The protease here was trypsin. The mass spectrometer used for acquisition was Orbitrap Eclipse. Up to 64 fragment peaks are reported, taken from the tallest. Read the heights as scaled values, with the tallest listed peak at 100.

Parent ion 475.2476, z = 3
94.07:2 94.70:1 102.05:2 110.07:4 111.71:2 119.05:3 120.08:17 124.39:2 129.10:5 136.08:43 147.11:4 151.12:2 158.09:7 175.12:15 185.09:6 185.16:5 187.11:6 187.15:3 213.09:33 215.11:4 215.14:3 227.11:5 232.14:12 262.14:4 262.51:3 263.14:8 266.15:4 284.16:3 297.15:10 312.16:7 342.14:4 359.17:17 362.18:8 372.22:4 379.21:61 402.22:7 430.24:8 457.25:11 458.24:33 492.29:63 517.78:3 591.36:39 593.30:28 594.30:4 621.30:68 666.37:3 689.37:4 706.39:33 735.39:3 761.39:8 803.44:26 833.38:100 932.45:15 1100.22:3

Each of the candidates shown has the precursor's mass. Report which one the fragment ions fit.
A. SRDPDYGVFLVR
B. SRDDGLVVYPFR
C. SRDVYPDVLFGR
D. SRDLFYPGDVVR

Answer: C, SRDVYPDVLFGR.

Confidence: confident, 99%
Interpreted peaks:
120.08: Imm-F
136.08: Imm-Y
158.09: y1-NH3
175.12: y1
185.09: int. PD-CO
213.09: int. PD
215.11: y2-NH3
227.11: b2-NH3
232.14: y2
312.16: int. PDV
342.14: b3-NH3
359.17: b3
362.18: y3-NH3
379.21: y3
402.22: y7++
430.24: a4
458.24: b4
492.29: y4
591.36: y5
593.30: a5
621.30: b5
706.39: y6
803.44: y7
833.38: b7
932.45: b8